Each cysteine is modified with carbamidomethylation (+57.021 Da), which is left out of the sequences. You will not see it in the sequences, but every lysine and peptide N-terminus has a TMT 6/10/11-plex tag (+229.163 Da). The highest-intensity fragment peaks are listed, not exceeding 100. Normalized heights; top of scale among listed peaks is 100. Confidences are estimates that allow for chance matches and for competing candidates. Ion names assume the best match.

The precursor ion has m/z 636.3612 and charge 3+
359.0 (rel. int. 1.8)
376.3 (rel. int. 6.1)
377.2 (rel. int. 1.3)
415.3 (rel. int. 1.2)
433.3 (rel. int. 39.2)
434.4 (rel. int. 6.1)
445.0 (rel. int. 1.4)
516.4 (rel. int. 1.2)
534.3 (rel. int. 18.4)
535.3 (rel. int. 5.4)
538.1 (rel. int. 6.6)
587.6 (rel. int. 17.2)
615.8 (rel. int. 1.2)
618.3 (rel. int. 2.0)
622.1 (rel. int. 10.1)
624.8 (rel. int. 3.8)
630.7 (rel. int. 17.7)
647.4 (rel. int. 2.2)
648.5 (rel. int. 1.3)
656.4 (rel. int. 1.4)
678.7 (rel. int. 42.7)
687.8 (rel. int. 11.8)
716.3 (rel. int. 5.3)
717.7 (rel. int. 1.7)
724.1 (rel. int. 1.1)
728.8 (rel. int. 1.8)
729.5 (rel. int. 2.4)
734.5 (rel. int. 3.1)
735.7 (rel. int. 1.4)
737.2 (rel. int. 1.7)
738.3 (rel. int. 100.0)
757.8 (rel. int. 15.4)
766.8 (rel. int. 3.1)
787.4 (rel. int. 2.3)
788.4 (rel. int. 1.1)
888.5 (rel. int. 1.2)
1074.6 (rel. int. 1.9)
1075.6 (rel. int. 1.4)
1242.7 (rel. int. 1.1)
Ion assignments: y(1) +K = 376.3, y(2) +G = 433.3, y(3) +T = 534.3, y(4) +L = 647.4, y(5) +S = 734.5, b(4) = 656.4, b(5) +M = 787.4, b(8)++ +TGE = 538.1, b(9)++ +V = 587.6, b(11)++ +SL = 687.8, b(12)++ +T = 738.3, y(5)-H2O = 716.3, b(10)-H2O++ = 622.1, b(11)-H2O++ = 678.7, b(13)-H2O++ or b(13)-NH3++ = 757.8, y(1) isotope = 377.2, y(2) isotope = 434.4, y(3) isotope = 535.3, y(5) isotope = 735.7, b(5) isotope = 788.4
Proposed peptide: QNLAMTGEVSLTGK (confidence 0.99)
Mods: only the fixed ones; Monoisotopic mass: 1906.0599 Da; Precursor mass error: +1.0 ppm; Matched intensity: 86%; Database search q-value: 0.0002; Species: Homo sapiens; Stretches of unproven order: Q1-A4, T6-E8

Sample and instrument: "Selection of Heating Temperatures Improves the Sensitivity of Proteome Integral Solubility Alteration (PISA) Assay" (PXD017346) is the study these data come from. Species of origin: Homo sapiens. The study evaluates how the choice of heating temperatures affects the sensitivity of the proteome integral solubility alteration (PISA) thermal shift assay. Human cell line lysate was treated with a ligand (here 10 mM NAD) or control, heated at selected temperatures (52 and 54 °C), and the soluble fractions were compared by TMT-based quantitative proteomics. Sample conditions: material: cell line lysate. The peptides result from digestion with trypsin. Spectra were acquired by CID fragmentation; the instrument was Orbitrap Fusion. Low-resolution MS/MS; allow 0.5 m/z on fragment masses.